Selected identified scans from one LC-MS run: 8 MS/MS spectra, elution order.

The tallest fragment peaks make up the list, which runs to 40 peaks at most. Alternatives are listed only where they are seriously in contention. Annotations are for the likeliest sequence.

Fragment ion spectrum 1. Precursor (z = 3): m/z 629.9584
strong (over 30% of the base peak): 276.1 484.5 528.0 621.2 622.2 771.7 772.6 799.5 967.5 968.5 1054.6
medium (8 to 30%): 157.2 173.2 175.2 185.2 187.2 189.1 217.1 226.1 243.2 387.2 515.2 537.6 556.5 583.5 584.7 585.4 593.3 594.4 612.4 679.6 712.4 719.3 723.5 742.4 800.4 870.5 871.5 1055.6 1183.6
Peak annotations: 157.2 = y1-H2O, 173.2 = b2, 175.2 = y1, 276.1 = b3, 387.2 = y3, 484.5 = y9++, 528.0 = y10++, 583.5 = y11-H2O++, 712.4 = y6, 799.5 = y7, 870.5 = y8, 967.5 = y9, 968.5 = y9 13C, 1054.6 = y10, 1055.6 = y10 13C, 1183.6 = y11
Sequences that fit:
#1 N(deam)GCEGEIESPASSTHVLR selected as M+1 (90%)
Share of listed intensity explained: 47% | Protein match: Integrin beta-5 (Itgb5, O70309)

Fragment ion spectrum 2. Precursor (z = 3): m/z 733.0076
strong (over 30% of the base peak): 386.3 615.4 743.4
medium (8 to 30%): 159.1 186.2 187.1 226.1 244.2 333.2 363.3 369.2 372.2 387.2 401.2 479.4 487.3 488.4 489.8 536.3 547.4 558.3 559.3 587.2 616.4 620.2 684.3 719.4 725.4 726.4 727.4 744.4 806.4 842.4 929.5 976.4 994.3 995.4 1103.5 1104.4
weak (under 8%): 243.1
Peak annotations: 186.2 = b2, 226.1 = b3-NH3, 243.1 = b3, 244.2 = y5++, 369.2 = y4-NH3, 372.2 = y8++, 386.3 = y4, 387.2 = y4 13C, 487.3 = y5, 547.4 = b11++, 558.3 = y6, 615.4 = y7, 616.4 = y7 13C, 725.4 = y8-H2O, 726.4 = y8-NH3, 743.4 = y8, 744.4 = y8 13C, 842.4 = y9, 929.5 = y10, 976.4 = b10-H2O, 994.3 = b10, 1103.5 = y12, 1104.4 = y12 13C
Sequences that fit:
#1 GQGPCYDSSVVSSSVQGATPGGR selected as M+1 (99%)
Share of listed intensity explained: 70% | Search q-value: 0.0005 | Protein match: Envelope polyprotein (env, A0A345IT93)

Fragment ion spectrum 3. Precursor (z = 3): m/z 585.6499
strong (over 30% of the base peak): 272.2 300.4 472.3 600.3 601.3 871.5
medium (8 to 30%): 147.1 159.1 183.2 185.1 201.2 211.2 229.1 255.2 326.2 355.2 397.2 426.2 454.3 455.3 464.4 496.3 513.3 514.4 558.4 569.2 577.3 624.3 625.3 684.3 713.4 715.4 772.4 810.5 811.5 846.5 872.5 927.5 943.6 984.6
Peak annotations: 147.1 = y1, 159.1 = y3++, 229.1 = y2-NH3, 397.2 = b4, 464.4 = b9-H2O++, 496.3 = b5, 600.3 = y6, 601.3 = y6 13C, 624.3 = b6, 625.3 = b6 13C, 713.4 = y7, 810.5 = y8, 811.5 = y8 13C, 927.5 = b9-H2O, 984.6 = y10
Sequences that fit:
#1 APLN(deam)VQFSSPLPGEAVK (90%)
Share of listed intensity explained: 40% | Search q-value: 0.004 | Protein match: Filamin-B (Flnb, Q80X90)

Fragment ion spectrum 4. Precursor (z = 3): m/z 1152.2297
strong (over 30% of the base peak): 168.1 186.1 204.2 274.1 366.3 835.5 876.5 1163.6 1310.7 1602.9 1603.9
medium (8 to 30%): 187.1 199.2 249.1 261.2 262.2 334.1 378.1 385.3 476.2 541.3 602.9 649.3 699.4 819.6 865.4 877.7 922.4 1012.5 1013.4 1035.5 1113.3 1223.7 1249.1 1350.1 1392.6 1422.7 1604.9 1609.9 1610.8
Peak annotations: 385.3 = y3, 476.2 = b5, 602.9 = b11++, 649.3 = y5, 835.5 = y7, 865.4 = b8, 1035.5 = y9, 1392.6 = y12, 1422.7 = b13, 1602.9 = y14
Sequences that fit:
#1 APLPPPEYPNQSMPETTPLNQDTVGEYTPLR selected as M+2 (90%)
Share of listed intensity explained: 20% | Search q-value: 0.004 | Protein match: Dystroglycan 1 (Dag1, Q62165)

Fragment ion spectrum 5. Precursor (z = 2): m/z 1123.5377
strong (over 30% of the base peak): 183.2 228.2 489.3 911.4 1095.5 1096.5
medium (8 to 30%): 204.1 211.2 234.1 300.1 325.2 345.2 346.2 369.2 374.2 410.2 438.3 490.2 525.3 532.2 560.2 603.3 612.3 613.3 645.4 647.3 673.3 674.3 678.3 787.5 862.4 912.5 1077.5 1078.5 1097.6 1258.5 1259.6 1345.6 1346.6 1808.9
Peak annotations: 211.2 = b2-NH3, 228.2 = b2, 234.1 = y2, 325.2 = b3, 345.2 = y3-NH3, 410.2 = a4, 438.3 = b4, 525.3 = y4, 612.3 = y5, 613.3 = y5 13C, 673.3 = y12++, 787.5 = b7, 911.4 = y8, 912.5 = y8 13C, 1077.5 = y10-H2O, 1095.5 = y10, 1096.5 = y10 13C, 1258.5 = y11, 1259.6 = y11 13C, 1345.6 = y12, 1346.6 = y12 13C
Sequences that fit:
#1 INPIYDALSYPSPSDSYQSK selected as M+1 (99%)
Share of listed intensity explained: 66% | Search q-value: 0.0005 | Protein match: Nectin-2 (Nectin2, P32507)

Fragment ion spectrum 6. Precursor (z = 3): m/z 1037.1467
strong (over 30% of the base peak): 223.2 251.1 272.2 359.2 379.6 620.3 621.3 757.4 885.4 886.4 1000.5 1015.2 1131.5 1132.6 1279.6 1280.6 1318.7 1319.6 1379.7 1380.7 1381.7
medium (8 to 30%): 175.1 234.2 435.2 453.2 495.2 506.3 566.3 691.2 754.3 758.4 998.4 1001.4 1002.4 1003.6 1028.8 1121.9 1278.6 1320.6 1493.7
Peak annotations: 175.1 = y1, 223.2 = a2, 251.1 = b2, 272.2 = y2, 359.2 = y3, 506.3 = y4, 566.3 = y9++, 620.3 = y5, 757.4 = y6, 885.4 = y7, 1000.5 = y8, 1001.4 = y8 13C, 1003.6 = b9, 1121.9 = y19++, 1131.5 = y9, 1278.6 = y10, 1318.7 = b12, 1379.7 = y11
Sequences that fit:
#1 SYADQSTLHAEDPLSLTFMDQHNFSPR selected as M+2 (85%)
#2 SYADQSTLHAEDPLSLTFMDQHN(deam)FSPR selected as M+1 (10%)
The 1 Da shift has two readings: isotope or deamidation.
Share of listed intensity explained: 47% | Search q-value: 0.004

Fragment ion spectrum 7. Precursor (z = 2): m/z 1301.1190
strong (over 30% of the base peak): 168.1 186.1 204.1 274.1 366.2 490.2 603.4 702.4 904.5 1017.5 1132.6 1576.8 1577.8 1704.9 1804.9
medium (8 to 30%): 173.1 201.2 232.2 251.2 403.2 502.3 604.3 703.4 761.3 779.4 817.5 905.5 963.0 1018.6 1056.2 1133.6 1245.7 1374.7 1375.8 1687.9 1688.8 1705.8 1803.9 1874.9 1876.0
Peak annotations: 173.1 = a2, 201.2 = b2, 232.2 = y2, 403.2 = y4, 490.2 = y5, 603.4 = y6, 702.4 = y7, 703.4 = y7 13C, 779.4 = b8-H2O, 817.5 = y8, 904.5 = y9, 905.5 = y9 13C, 1017.5 = y10, 1018.6 = y10 13C, 1132.6 = y11, 1133.6 = y11 13C, 1245.7 = y12, 1374.7 = y13, 1375.8 = y13 13C, 1576.8 = y15, 1577.8 = y15 13C, 1704.9 = y16, 1705.8 = y16 13C, 1803.9 = y17, 1804.9 = y17 13C, 1874.9 = y18, 1876.0 = y18 13C
Sequences that fit:
#1 TVYSSSTAVQSDEIDLSDVLSGNGR selected as M+1 (98%)
Share of listed intensity explained: 64% | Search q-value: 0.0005 | Protein match: Dual E2 ubiquitin-conjugating enzyme/E3 ubiquitin-protein ligase BIRC6 (Birc6, O88738)

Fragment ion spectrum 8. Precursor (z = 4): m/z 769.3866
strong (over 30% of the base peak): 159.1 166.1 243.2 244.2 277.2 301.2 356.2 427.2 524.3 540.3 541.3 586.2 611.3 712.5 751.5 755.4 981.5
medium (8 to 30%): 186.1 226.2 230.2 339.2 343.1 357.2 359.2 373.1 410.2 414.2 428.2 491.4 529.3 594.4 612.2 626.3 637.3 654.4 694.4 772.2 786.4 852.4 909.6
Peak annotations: 159.1 = imm(W), 166.1 = y1, 226.2 = b2-NH3, 243.2 = b2, 277.2 = y2-H2O, 339.2 = b3-NH3, 356.2 = b3, 357.2 = b3 13C, 410.2 = b4-NH3, 427.2 = b4, 428.2 = b4 13C, 524.3 = y4, 540.3 = b5, 594.4 = b6-NH3, 611.3 = b6, 612.2 = b6 13C, 637.3 = y5, 694.4 = b7-H2O, 712.5 = b7, 751.5 = y6
Sequences that fit:
#1 NQLALATWTIQGVANALSGDIWNIDNEF (90%)
Share of listed intensity explained: 62% | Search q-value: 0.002 | Protein match: Transferrin receptor protein 1 (Tfrc, Q62351)

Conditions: Species of origin: Mus musculus. ZDHHC20, a palmitoyl transferase found in an shRNA screen to promote the metastatic outgrowth of pancreatic cancer cells, was knocked out by CRISPR/Cas9 in mouse pancreatic cancer cells. The cell surface proteome of the knockout cells was compared with that of the parental cells. Sample conditions: material: pancreatic cancer cells; genotype: wild type (parental); extract: cell surface biotinylation enrichment. Protease used: trypsin. Mass spectrometer: Orbitrap Fusion Lumos. Fragmentation method: HCD. Fragments were measured at unit resolution, so match them within 0.5 m/z.